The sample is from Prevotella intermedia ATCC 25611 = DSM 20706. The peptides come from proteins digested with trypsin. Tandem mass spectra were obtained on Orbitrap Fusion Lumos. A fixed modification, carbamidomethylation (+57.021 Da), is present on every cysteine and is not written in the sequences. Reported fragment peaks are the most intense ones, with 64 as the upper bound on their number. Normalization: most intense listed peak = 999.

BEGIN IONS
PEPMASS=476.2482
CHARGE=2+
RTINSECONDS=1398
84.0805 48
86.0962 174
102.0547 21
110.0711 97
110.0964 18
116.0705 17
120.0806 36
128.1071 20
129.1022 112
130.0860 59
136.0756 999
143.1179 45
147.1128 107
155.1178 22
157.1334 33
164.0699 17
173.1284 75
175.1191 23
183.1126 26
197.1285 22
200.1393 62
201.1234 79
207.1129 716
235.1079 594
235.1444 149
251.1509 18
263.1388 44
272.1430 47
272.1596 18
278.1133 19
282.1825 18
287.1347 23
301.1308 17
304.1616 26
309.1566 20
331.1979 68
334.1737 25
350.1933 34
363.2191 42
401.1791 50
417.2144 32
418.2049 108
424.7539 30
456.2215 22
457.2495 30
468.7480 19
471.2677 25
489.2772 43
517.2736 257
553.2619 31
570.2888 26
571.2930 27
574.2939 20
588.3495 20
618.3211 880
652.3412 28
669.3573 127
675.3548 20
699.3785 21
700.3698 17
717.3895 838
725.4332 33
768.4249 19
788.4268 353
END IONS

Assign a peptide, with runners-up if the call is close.
#1 YAVTVNRE (99%)

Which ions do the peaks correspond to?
{"immonium Y": 136.0756, "y5": 618.3211, "y6": 717.3895, "a2": 207.1129, "b2": 235.1079, "y7": 788.4268, "y4": 517.2736, "y3": 418.2049, "int. VT": 201.1234, "int. VT-CO": 173.1284, "y3-NH3": 401.1791, "y6-H2O 2+": 350.1933, "b4-H2O": 417.2144, "y2": 304.1616, "int. VT-H2O": 183.1126, "int. TVNR": 471.2677, "b3": 334.1737, "y2-NH3": 287.1347, "y6-H2O": 699.3785, "immonium E": 102.0547, "int. AVT": 272.1596, "y6-NH3": 700.3698}